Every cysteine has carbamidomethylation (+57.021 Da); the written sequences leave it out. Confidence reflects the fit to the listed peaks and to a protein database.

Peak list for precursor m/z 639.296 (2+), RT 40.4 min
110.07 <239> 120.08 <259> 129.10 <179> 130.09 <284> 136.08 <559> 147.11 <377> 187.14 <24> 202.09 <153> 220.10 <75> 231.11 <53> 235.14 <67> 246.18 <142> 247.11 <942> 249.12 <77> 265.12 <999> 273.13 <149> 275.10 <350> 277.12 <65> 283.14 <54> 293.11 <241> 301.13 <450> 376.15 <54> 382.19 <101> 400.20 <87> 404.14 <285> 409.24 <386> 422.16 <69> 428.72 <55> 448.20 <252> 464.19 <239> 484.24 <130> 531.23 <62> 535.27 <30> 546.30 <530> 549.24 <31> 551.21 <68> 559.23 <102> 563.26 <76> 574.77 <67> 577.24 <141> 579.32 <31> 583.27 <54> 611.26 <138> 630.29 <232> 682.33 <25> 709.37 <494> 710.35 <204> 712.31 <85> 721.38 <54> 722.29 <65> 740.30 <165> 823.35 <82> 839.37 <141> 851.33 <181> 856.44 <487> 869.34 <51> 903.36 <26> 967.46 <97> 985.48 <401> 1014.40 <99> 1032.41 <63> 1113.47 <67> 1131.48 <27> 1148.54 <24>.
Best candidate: EYEFYHYVK (near certain, 99%)
Formula: C63H80N12O17
Explained intensity: 77%
Cleavages seen: 8 of 8
Precursor neutral mass: 1276.577 Da
What each peak is: 265.12 a2 | 136.08 immonium Y | 546.30 y4 | 709.37 y5 | 856.44 y6 | 301.13 int YH | 985.48 y7 | 409.24 y3 | 147.11 y1 | 275.10 b2-18 | 404.14 b3-18 | 130.09 y1-17 | 120.08 immonium F | 448.20 int FYH | 293.11 b2 | 110.07 immonium H | 464.19 int YHY | 630.29 precursor-18^2 | 851.33 b6-18 | 129.10 y1-18 | 273.13 int YH-28 | 246.18 y2 | 577.24 int EFYH | 611.26 int FYHY | 484.24 y7-18^2 | 1014.40 b7-18 | 967.46 y7-18 | 400.20 int HYV | 249.12 int EF-28 | 563.26 int YHYV | 422.16 b3 | 551.21 b4-18 | 574.77 y8^2 | 1113.47 b8-18 | 277.12 int EF | 1032.41 b7 | 428.72 y6^2 | 869.34 b6 | 1131.48 b8 | 1148.54 y8

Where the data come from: Organism(s): Homo sapiens. Note that fragmentation was by HCD.